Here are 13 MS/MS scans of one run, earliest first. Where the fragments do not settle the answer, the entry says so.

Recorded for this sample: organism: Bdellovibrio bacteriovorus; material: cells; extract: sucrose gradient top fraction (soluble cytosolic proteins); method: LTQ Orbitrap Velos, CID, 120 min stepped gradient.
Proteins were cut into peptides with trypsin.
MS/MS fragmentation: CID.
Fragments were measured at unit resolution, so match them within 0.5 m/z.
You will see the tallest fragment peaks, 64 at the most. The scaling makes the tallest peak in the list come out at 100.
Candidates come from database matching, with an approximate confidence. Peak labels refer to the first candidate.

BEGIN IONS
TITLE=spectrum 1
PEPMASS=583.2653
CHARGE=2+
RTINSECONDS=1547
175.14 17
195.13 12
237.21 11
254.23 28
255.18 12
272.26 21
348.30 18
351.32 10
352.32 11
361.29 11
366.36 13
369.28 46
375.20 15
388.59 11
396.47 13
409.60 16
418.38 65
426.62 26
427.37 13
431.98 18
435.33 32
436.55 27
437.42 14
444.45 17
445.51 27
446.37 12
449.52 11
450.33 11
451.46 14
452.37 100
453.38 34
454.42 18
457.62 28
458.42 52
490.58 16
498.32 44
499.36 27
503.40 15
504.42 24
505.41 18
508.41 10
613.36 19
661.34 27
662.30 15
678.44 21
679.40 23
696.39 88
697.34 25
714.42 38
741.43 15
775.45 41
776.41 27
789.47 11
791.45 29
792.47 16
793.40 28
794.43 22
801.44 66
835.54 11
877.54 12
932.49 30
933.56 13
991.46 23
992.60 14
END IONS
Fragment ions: none made
Peptide: no confident match

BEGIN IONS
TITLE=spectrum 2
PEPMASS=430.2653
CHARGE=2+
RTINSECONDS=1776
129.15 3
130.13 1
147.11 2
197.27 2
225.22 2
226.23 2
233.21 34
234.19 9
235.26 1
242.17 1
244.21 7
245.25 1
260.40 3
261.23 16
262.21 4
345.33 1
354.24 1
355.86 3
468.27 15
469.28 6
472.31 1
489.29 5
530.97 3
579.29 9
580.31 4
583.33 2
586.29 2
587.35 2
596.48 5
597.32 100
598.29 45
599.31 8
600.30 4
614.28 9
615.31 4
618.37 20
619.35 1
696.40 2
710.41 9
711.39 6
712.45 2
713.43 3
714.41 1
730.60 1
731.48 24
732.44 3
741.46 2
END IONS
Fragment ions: 731.48: y6, 618.37: y5, 489.29: y4, 129.15: y1-H2O, 732.44: y6 isotope, 147.11: y1, 583.33: b5-NH3, 619.35: y5 isotope
Peptide: KLETQIK, fairly confident, 90%

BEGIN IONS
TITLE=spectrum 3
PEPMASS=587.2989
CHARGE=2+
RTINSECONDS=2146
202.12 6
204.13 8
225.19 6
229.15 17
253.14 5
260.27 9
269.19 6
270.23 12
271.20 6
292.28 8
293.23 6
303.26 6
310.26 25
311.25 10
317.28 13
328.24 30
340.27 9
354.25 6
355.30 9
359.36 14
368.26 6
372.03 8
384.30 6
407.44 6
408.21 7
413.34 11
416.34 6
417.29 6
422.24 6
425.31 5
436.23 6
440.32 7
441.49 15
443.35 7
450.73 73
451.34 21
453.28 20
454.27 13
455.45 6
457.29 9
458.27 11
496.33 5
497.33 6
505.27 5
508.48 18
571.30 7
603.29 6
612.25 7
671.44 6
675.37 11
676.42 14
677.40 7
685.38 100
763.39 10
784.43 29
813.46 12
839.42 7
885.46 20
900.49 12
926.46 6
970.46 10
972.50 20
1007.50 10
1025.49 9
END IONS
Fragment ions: 685.38: y7, 784.43: y8, 972.50: y10, 885.46: y9, 970.46: b10, 457.29: y5-NH3, 204.13: y2, 443.35: y9++, 571.30: y6, 603.29: b6, 202.12: b2, 417.29: y4, 303.26: y3
Peptide: SNSTVNPGNVGK, fairly confident, 95%

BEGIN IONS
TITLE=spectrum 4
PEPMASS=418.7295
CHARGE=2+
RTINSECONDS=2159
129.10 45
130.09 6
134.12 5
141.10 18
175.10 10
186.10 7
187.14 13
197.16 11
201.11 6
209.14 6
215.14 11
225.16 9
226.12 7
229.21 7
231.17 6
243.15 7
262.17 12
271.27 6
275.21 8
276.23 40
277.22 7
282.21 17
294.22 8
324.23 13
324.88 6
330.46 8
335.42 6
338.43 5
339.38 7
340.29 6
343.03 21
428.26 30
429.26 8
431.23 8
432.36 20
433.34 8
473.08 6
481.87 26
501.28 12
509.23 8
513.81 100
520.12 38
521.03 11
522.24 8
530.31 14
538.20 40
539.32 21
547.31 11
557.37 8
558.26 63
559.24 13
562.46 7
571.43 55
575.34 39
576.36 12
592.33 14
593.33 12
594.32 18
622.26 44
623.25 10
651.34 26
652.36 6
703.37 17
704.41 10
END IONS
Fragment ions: 129.10: y1-H2O, 538.20: y4, 276.23: y2-H2O, 428.26: b4, 651.34: y5, 282.21: b3-NH3, 429.26: b4 isotope, 294.22: y2, 186.10: b2, 652.36: y5 isotope, 271.27: a3
Peptide: KGLEDFK, tentative, 60%

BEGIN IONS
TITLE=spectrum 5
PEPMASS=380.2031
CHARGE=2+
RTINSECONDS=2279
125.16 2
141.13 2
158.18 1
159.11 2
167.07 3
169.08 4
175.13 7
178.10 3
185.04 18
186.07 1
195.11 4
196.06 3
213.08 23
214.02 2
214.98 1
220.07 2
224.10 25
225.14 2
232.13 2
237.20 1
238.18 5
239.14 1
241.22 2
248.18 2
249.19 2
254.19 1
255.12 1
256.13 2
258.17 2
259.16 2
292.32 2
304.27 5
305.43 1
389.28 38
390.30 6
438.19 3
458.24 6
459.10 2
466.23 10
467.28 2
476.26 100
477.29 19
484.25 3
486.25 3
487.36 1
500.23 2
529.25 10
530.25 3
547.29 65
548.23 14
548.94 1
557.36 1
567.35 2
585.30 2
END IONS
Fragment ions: 476.26: y4, 547.29: y5, 389.28: y3, 213.08: b2, 477.29: y4 isotope, 185.04: a2, 548.23: y5 isotope, 466.23: b5-H2O, 529.25: y5-H2O, 175.13: y1, 458.24: y4-H2O, 390.30: y3 isotope, 195.11: b2-H2O, 484.25: b5, 585.30: b6, 256.13: a3, 259.16: y2-NH3, 567.35: b6-H2O, 467.28: b5-H2O isotope, 459.10: y4-H2O isotope
Peptide: DPASITR, leaning, 65% / DPASLTR, doubtful, 25%
Leucine and isoleucine cannot be told apart here.

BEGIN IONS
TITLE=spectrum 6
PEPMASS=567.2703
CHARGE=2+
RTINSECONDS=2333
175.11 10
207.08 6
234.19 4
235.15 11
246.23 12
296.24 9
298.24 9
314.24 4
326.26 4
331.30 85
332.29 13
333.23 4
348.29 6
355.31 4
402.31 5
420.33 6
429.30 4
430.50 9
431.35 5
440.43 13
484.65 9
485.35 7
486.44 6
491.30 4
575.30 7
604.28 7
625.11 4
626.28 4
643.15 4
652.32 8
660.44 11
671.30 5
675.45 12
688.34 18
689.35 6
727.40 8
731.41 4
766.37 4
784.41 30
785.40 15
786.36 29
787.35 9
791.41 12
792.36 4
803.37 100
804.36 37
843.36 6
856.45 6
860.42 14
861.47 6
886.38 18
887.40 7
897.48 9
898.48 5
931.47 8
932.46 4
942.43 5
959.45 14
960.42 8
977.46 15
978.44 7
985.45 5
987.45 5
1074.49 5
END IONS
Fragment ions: 803.37: b6, 331.30: y3, 804.36: b6 isotope, 786.36: b6-NH3, 688.34: b5, 977.46: y8, 860.42: b7, 959.45: b8, 791.41: y7, 175.11: y1, 787.35: b6-NH3 isotope, 931.47: a8, 575.30: y5, 978.44: y8 isotope, 861.47: b7 isotope, 689.35: b5 isotope, 843.36: b7-NH3, 402.31: a3, 671.30: b5-NH3, 942.43: b8-NH3, 314.24: y3-NH3, 429.30: y4-NH3, 326.26: b2-NH3, 792.36: y7 isotope
Peptide: RWSEEDGVR, confident, 98%

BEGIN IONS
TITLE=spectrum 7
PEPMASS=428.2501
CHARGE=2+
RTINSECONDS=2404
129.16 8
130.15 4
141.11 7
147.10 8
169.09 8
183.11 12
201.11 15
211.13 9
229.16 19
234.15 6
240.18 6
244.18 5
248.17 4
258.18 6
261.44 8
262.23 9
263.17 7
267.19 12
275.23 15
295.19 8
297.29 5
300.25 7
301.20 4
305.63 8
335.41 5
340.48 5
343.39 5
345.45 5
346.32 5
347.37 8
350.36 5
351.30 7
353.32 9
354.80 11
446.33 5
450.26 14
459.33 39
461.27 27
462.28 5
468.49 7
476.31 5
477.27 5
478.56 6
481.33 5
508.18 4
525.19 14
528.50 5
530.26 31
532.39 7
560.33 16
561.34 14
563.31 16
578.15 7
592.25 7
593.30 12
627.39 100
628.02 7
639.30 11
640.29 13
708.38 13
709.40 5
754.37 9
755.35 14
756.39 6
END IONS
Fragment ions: 627.39: y6, 459.33: y4, 530.26: y5, 229.16: b2, 563.31: b6-H2O, 201.11: a2, 275.23: y2, 450.26: b5-H2O, 211.13: b2-H2O, 129.16: y1-H2O, 147.10: y1, 258.18: y2-NH3
Peptide: EVPAAIQK, fairly confident, 90%

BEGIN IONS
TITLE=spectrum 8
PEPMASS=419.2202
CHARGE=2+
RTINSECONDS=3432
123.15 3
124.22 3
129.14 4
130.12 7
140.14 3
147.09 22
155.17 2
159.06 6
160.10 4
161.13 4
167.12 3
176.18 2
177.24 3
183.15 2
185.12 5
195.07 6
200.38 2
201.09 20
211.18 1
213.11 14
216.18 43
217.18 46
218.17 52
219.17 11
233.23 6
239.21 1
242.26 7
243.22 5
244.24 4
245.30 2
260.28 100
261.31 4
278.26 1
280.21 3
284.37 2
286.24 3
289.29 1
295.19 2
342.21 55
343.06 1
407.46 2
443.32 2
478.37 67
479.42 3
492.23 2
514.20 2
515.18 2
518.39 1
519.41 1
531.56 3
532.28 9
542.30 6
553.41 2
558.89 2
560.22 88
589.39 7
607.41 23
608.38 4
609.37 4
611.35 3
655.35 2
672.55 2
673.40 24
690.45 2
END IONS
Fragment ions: 260.28: y2, 560.22: b5-H2O, 478.37: y4, 342.21: b3-H2O, 673.40: b6-H2O, 607.41: y5, 147.09: y1, 213.11: b2-H2O, 242.26: y2-H2O, 589.39: y5-H2O, 130.12: y1-NH3, 129.14: y1-H2O, 608.38: y5 isotope, 479.42: y4 isotope, 407.46: y3
Peptide: ETEAFLK, fairly confident, 90%

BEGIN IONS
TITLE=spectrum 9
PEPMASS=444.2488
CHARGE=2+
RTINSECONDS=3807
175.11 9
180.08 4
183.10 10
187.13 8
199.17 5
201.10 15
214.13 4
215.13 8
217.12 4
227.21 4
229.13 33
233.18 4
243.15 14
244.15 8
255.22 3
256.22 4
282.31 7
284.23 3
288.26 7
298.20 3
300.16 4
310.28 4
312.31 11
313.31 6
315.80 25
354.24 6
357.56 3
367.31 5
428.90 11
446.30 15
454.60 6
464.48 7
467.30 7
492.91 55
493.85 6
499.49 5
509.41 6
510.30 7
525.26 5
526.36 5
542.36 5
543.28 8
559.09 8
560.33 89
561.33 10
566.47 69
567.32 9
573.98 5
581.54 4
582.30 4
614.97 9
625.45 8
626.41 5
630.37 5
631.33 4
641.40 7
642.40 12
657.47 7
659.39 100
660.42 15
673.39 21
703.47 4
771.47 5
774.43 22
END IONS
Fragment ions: 659.39: y6, 560.33: y5, 229.13: b2, 774.43: y7, 660.42: y6 isotope, 446.30: y4, 201.10: a2, 642.40: y6-NH3, 561.33: y5 isotope, 175.11: y1, 543.28: y5-NH3, 641.40: y6-H2O, 288.26: y2, 542.36: y5-H2O, 300.16: a3, 310.28: b3-H2O
Peptide: LDVNGTLR, confident, 98%

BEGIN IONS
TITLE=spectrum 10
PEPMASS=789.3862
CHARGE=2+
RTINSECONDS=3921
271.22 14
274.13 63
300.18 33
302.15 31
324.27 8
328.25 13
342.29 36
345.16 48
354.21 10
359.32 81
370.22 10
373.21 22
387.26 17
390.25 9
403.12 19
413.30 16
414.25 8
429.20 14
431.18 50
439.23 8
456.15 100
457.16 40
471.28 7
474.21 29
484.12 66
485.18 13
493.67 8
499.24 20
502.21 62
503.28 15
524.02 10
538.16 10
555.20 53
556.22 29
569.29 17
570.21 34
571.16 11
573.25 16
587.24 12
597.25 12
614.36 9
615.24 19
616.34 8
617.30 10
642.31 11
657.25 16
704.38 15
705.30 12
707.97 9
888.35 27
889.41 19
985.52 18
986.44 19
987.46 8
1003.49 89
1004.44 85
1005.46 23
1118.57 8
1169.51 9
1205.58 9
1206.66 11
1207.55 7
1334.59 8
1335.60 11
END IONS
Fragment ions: none made
Peptide: unknown

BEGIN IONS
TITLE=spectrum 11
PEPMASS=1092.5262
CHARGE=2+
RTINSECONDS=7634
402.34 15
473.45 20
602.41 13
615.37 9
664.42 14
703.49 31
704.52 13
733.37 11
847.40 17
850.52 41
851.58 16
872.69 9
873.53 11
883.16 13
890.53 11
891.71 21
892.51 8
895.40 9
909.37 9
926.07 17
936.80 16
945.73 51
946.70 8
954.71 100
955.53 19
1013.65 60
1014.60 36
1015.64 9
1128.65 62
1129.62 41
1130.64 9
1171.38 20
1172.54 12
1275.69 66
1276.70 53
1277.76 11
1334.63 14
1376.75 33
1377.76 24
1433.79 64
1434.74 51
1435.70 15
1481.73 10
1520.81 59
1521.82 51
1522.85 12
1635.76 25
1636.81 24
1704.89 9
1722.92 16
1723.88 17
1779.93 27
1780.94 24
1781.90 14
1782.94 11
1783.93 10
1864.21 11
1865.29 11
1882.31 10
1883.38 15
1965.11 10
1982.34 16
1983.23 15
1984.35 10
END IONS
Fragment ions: none made
Peptide: unknown

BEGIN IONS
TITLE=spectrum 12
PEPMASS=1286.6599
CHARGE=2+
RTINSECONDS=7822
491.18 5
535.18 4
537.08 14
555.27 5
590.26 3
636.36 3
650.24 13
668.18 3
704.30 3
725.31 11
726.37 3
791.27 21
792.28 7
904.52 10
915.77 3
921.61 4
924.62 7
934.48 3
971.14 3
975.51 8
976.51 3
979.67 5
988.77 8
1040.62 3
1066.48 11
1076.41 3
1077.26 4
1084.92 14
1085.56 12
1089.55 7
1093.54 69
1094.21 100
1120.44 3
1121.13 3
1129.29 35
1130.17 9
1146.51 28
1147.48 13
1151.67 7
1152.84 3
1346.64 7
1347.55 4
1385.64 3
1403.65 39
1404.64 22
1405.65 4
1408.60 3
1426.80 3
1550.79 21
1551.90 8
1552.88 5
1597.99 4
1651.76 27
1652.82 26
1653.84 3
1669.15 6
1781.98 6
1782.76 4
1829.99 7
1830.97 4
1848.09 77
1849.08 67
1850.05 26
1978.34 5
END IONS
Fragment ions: none made
Peptide: no peptide assigned

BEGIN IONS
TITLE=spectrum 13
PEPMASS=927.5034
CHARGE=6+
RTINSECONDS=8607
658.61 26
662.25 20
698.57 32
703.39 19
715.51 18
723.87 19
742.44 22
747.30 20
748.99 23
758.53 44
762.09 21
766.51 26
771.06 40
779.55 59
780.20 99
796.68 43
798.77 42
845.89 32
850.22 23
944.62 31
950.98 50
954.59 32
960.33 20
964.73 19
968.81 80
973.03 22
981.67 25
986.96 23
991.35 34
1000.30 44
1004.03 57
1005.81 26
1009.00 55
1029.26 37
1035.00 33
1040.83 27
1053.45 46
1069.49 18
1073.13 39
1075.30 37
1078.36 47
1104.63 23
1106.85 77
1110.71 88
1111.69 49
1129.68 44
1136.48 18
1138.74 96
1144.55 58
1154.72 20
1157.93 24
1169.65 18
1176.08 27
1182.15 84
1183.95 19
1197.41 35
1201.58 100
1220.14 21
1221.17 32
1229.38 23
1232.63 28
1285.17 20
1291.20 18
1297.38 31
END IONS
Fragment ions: none made
Peptide: no reliable match